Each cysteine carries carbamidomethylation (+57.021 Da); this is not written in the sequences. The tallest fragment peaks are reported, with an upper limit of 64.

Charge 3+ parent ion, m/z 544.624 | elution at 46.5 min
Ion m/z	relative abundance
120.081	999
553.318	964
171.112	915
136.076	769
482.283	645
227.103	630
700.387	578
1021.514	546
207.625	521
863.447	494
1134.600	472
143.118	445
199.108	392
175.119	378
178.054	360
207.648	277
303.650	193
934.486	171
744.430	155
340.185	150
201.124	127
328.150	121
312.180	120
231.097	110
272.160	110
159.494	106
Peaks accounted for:
| m/z | ion |
|---|---|
| 175.119 | y1+ |
| 312.180 | y2+ |
| 482.283 | y4+ |
| 553.318 | y5+ |
| 700.387 | y6+ |
| 863.447 | y7+ |
| 934.486 | y8+ |
| 1021.514 | y9+ |
| 1134.600 | y10+ |
| 171.112 | b2+ |
| 272.160 | b3+ |
| 143.118 | a2+ |
| 199.108 | int. TP |
| 201.124 | int. IS |
| 227.103 | int. PE |
| 328.150 | int. TPE |
| 340.185 | int. PEI |
| 120.081 | immonium F |
| 136.076 | immonium Y |
Proposed peptide: VATPEISAYFAGLHR - near certain
Monoisotopic mass: 1630.8467 Da | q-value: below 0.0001 | Protein: Ferredoxin--NAD+ reductase (RAM_02005, A0A9R0U5V2) | Residues: 178-192

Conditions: This sample is of Amycolatopsis mediterranei S699 origin. Recorded for this sample: material: cells. Proteolytic enzyme: trypsin. For these measurements the instrument was Q Exactive.